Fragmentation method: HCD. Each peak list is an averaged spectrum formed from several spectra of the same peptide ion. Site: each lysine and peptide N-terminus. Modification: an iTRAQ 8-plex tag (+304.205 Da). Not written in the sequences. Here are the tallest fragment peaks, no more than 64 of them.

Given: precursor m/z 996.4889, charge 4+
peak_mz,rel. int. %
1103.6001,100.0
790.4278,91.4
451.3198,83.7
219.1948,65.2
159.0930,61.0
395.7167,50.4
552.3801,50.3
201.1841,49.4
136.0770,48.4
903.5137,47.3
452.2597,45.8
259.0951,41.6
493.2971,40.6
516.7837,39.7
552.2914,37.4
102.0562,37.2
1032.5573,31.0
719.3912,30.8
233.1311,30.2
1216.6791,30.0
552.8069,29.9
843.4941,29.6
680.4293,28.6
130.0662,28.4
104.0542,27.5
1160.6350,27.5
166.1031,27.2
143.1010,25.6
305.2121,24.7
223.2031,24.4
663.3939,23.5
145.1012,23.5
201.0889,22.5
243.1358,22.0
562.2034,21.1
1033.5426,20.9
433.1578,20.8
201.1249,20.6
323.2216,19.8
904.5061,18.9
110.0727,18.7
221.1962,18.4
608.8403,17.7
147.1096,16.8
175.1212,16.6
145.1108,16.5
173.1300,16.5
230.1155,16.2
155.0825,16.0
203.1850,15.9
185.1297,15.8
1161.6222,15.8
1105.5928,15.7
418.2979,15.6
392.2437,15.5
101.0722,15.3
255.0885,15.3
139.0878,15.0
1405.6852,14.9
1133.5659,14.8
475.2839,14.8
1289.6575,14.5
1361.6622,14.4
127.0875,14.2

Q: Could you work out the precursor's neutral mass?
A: It is 3981.926 Da, since (m/z − 1.00728) × 4 gives that value.

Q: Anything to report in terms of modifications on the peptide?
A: No, there is none to report.

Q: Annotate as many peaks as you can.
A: 451.3198 -> y1 +K, 680.4293 -> y3 +QT, 843.4941 -> y4 +Y, 1160.6350 -> y7 +GPY, 1289.6575 -> y8 +E, 392.2437 -> b1 +S, 493.2971 -> b2 +T, 719.3912 -> b4 +PE, 790.4278 -> b5 +A, 903.5137 -> b6 +I, 1032.5573 -> b7 +E, 1103.6001 -> b8 +A, 1216.6791 -> b9 +I, 663.3939 -> y3-NH3, 475.2839 -> b2-H2O, 127.0875 -> GP-CO internal, 155.0825 -> GP internal, 173.1300 -> LS-CO internal, 185.1297 -> AI internal, 201.0889 -> EA internal, 201.1249 -> LS internal, 230.1155 -> QT internal, 243.1358 -> IE internal, 101.0722 -> Imm-Q, 102.0562 -> Imm-E, 104.0542 -> Imm-M, 136.0770 -> Imm-Y, 159.0930 -> Imm-W, 305.2121 -> intact tag, 904.5061 -> b6 isotope, 1161.6222 -> y7 isotope

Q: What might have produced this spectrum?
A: STPEAIEAIMDGMNWLSLEWDEGPYYQTK
Confidence in the match: firm
Other possibilities: none in contention

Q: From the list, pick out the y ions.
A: y1, y3, y4, y7 and y8.

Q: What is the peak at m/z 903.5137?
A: m/z 903.5137: b6, the first 6 residues (STPEAI), charge 1+.